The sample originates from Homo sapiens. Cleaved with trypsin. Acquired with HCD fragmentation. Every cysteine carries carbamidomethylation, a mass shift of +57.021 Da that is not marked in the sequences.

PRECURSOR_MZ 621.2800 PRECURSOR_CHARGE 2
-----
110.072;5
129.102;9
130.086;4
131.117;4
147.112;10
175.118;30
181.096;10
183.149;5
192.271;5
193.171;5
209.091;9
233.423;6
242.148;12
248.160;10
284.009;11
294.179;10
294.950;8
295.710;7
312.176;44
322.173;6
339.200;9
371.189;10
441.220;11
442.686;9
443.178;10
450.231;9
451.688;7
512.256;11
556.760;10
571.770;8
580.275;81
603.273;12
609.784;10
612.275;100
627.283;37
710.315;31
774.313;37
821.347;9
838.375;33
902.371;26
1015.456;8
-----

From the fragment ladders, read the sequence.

Converting the precursor at m/z 621.2800 (2+) to neutral mass gives 1240.545 Da.

y ions in order from the C-terminus, measured from water plus a proton (19.018):
y1 175.118: +156.100 = R
y2 312.176: +137.058 = H
y3 441.220: +129.044 = E
y4 512.256: +71.036 = A
y5 627.283: +115.027 = D
y6 774.313: +147.030 = M(+15.99)
y7 902.371: +128.058 = Q
y8 1015.456: +113.085 = L/I
What is left from the last y ion to MH+: 226.10 = a gap, perhaps E + P

The steps fix [gap 226.10]LQM(ox)DAEHR, where a mass stands for residues that they leave open. I and L are not distinguished.

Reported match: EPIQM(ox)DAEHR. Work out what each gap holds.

The gap of 226.10 is EP, calculated 226.095.
Total: 1240.551 Da calculated, 1240.545 Da from the precursor.

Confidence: 0.99
Fragment matches: 175.118 [y1 +R] | 312.176 [y2 +H] | 441.220 [y3 +E] | 512.256 [y4 +A] | 627.283 [y5 +D] | 774.313 [y6 +M(ox)] | 902.371 [y7 +Q] | 451.688 [y7 2+] | 1015.456 [y8 +I] | 556.760 [y9 2+ +P] | 710.315 [y6-CH4SO] | 838.375 [y7-CH4SO] | 442.686 [y7-H2O 2+] | 443.178 [y7-NH3 2+] | 209.091 [b2-H2O] | 322.173 [b3-H2O] | 450.231 [b4-H2O] | 612.275 [parent-H2O 2+] | 242.148 [int IQ] | 339.200 [int PIQ] | 110.072 [Imm-H]